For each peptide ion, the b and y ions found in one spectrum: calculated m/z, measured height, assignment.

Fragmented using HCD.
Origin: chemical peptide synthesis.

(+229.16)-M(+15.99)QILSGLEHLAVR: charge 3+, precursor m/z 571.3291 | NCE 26
BEGIN PEAKS
- 175.119|27.0 y1
- 274.187|9.0 y2
- 298.187|67.0 y5++
- 345.224|41.0 y3
- 362.709|23.0 y6++
- 377.206|3.0 b1
- 419.251|14.0 y7++
- 447.761|34.0 y8++
- 458.309|51.0 y4
- 491.277|59.0 y9++
- 505.264|35.0 b2
- 547.819|18.0 y10++
- 595.367|100.0 y5
- 604.362|3.0 y11++
- 618.348|76.0 b3
- 627.839|54.0 b9++
- 668.391|4.0 y12++
- 684.381|31.0 b10++
- 719.900|22.0 b11++
- 724.410|77.0 y6
- 731.432|34.0 b4
- 769.434|24.0 b12++
- 818.464|16.0 b5
- 837.494|13.0 y7
- 875.486|63.0 b6
- 894.516|42.0 y8
- 981.548|89.0 y9
- 988.570|18.0 b7
- 1094.632|20.0 y10
- 1117.612|31.0 b8
END PEAKS

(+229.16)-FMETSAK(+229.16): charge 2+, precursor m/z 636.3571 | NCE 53
BEGIN PEAKS
- 376.276|31.0 y1
- 377.239|100.0 b1
- 447.313|16.0 y2
- 508.279|36.0 b2
- 534.345|10.0 y3
- 635.393|6.0 y4
- 637.322|29.0 b3
- 738.369|9.0 b4
- 825.401|3.0 b5
END PEAKS

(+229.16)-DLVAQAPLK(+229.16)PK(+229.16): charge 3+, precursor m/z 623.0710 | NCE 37
BEGIN PEAKS
- 345.197|31.0 b1
- 376.276|16.0 y1
- 415.797|11.0 y3++
- 458.281|31.0 b2
- 472.339|7.0 y4++
- 473.328|100.0 y2
- 520.865|59.0 y5++
- 556.384|16.0 y6++
- 557.350|47.0 b3
- 620.413|6.0 y7++
- 628.387|36.0 b4
- 655.932|18.0 y8++
- 697.942|38.0 b9++
- 705.466|9.0 y9++
- 756.445|45.0 b5
- 762.008|9.0 y10++
- 827.482|41.0 b6
- 830.586|6.0 y3
- 943.670|5.0 y4
- 1037.619|5.0 b8
- 1040.723|23.0 y5
- 1111.760|9.0 y6
- 1239.819|5.0 y7
END PEAKS

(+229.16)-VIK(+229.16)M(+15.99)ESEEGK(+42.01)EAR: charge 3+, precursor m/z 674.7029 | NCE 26
BEGIN PEAKS
- 175.119|21.0 y1
- 246.156|100.0 y2
- 329.239|26.0 b1
- 400.294|15.0 b3++
- 442.323|9.0 b2
- 538.333|46.0 b5++
- 581.849|11.0 b6++
- 602.326|23.0 y5
- 646.370|29.0 b7++
- 710.892|48.0 b8++
- 731.368|20.0 y6
- 790.893|15.0 y11++
- 824.455|25.0 b10++
- 847.435|27.0 y12++
- 888.976|85.0 b11++
- 924.495|19.0 b12++
- 947.443|24.0 y8
END PEAKS